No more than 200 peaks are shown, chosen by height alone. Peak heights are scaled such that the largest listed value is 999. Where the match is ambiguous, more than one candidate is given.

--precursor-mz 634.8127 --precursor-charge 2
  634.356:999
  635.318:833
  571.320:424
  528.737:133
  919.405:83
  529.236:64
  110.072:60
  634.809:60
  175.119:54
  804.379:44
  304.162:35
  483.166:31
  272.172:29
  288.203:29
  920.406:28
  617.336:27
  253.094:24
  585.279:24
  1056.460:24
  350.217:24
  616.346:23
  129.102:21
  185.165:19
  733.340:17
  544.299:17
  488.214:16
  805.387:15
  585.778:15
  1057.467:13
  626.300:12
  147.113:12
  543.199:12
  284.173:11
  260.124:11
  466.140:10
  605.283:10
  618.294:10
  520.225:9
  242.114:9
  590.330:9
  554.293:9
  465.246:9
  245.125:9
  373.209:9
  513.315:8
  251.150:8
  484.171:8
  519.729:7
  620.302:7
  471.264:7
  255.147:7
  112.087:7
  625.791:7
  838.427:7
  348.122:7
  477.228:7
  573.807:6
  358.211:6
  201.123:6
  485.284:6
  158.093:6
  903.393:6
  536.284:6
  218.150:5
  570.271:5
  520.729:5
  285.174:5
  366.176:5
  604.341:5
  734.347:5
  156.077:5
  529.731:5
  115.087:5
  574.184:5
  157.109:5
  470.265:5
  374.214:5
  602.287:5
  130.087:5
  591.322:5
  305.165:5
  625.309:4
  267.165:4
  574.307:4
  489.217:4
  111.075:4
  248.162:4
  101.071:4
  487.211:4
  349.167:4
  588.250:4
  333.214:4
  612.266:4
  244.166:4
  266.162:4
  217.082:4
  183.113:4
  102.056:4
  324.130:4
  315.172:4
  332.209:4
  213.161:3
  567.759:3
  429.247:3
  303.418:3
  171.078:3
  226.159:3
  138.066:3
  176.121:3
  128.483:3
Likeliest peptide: VLHDAQQQC(pam)R
Est. probability: 75%
Fragment assignments: 528.74 is y8++; 919.41 is y7; 529.24 is y8++ isotope; 110.07 is immonium H; 634.81 is prec++; 175.12 is y1; 804.38 is y6; 920.41 is y7 isotope; 585.28 is y9++; 1056.46 is y8; 350.22 is b3; 185.17 is a2; 733.34 is y5; 805.39 is y6 isotope; 585.78 is y9++ isotope; 1057.47 is y8 isotope; 626.30 is prec-NH3++; 605.28 is y4; 520.23 is y8-NH3++; 465.25 is b4; 519.73 is y8-H2O++; 112.09 is immonium R-NH3; 477.23 is y3; 158.09 is y1-NH3; 536.28 is b5; 520.73 is y8-NH3++ isotope; 366.18 is int(LHD); 734.35 is y5 isotope; 157.11 is y1-H2O; 111.08 is immonium H isotope; 101.07 is immonium Q; 349.17 is y2; 588.25 is y4-NH3; 324.13 is int(HDA); 332.21 is b3-H2O; 213.16 is b2; 176.12 is y1 isotope

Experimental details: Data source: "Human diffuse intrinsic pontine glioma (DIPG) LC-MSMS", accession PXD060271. The specimen is from Homo sapiens. The study examines how H3.3K27M oncohistones drive CREB5/ID1 expression to sustain stem-like states in diffuse intrinsic pontine glioma (DIPG) cells, and how CREB5 works with the chromatin remodeler BRG1. This dataset is an anti-Flag immunoprecipitation mass spectrometry experiment in DIPG cells, comparing a Flag-tagged bait with an empty vector control. Sample conditions: material: cells; extract: anti-Flag immunoprecipitation. The protein sample was treated with trypsin for digestion. The instrument in this experiment was Q Exactive HF; ions were fragmented by HCD.